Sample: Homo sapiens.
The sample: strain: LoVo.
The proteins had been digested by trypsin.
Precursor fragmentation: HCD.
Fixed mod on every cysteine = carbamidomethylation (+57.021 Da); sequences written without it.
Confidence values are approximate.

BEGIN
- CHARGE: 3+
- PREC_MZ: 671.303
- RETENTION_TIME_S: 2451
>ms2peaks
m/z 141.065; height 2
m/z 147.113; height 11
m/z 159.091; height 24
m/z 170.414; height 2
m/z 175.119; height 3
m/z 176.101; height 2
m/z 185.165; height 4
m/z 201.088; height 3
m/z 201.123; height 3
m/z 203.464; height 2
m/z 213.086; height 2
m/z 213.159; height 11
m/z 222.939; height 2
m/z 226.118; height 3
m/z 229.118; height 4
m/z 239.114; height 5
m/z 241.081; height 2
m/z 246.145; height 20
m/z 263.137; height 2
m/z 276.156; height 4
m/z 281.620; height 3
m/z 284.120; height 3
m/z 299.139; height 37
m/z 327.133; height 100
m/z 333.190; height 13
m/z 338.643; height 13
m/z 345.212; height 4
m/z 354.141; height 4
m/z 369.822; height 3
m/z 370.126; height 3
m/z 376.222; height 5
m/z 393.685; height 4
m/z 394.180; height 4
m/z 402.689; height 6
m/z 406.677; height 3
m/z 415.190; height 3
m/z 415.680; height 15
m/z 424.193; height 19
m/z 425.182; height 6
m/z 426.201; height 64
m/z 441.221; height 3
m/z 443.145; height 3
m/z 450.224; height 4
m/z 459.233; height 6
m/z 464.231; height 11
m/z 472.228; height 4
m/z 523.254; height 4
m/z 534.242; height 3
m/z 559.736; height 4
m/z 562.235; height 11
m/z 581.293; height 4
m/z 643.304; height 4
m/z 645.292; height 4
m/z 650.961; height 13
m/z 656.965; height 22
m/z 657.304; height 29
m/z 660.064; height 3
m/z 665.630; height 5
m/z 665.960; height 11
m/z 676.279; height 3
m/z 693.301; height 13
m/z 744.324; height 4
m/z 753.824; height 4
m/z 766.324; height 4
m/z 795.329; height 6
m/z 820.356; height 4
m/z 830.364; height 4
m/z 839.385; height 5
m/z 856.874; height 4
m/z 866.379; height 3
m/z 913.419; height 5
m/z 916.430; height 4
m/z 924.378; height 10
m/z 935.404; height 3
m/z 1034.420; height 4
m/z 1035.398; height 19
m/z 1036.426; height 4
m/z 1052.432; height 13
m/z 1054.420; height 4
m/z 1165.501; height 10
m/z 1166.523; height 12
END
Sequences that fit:
#1 HTDAHNK[+43.0058]IQEESDMWK	99%
PTMs: carbamylation on K7
Chemical formula: C84H126N26O30S
Calculated mass: 2010.8854 Da
Explained intensity: 33%
Backbone bonds with an ion: 12 of 15
Protein match: Uncharacterized protein NKAPD1 (NKAPD1, Q6ZUT1)
Location: 17-32
Taxon: Homo sapiens
Labelled peaks: y1 (147.113), y2 (333.190), y3 (464.231), y6 (795.329), y7 (924.378), y8 (1052.432), y9 (1165.501), b2 (239.114), b3 (354.141), b4 (425.182), b5 (562.235), b5(2+) (281.620), b6 (676.279), b6(2+) (338.643), b7(2+) (424.193), y8-18 (1034.420), y8-17 (1035.398), b7-17 (830.364), b7-18(2+) (415.190), b7-17(2+) (415.680), b8-17(2+) (472.228), b13-17(2+) (766.324), a5 (534.242), precursor-17(3+) (665.630), imm W (159.091), precursor-17(3+) iso1 (665.960)